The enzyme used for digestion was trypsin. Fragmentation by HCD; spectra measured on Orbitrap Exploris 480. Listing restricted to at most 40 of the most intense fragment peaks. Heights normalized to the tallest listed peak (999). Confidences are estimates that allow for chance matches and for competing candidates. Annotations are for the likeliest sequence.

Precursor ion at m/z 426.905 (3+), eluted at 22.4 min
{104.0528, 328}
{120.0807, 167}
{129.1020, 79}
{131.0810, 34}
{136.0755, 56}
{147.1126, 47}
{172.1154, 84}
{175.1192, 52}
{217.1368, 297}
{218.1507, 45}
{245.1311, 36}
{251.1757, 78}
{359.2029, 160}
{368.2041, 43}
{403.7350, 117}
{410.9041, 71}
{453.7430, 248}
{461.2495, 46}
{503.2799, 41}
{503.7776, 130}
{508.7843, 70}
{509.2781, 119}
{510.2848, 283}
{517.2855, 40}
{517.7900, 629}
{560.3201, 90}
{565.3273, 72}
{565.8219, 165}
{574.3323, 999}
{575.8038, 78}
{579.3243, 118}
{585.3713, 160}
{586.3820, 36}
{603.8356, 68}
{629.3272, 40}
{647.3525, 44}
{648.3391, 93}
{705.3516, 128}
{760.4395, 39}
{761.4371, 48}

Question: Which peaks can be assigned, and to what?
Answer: 147.1126 is y1 +K, 218.1507 is y2 +A, 403.7350 is y6(2+), 461.2495 is y7(2+) +D, 517.7900 is y8(2+) +L, 574.3323 is y9(2+) +L, 245.1311 is b2 +ML, 129.1020 is y1-H2O, 508.7843 is y8-H2O(2+), 509.2781 is y8-NH3(2+), 565.3273 is y9-H2O(2+), 565.8219 is y9-NH3(2+), 217.1368 is a2, 104.0528 is immonium M, 120.0807 is immonium F

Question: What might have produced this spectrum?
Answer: MLLDRFREAK
Assignment confidence: 99%

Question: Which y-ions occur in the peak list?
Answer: y1, y2, y6, y7, y8 and y9.

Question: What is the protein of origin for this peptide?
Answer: indole-3-glycerol-phosphate synthase (Amuc_1533, B2ULG7), residues 1 to 10.

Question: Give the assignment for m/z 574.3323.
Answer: m/z 574.3323 = y9(2+); the last 9 residues (LLDRFREAK), charge 2+.

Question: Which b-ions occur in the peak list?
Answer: b2.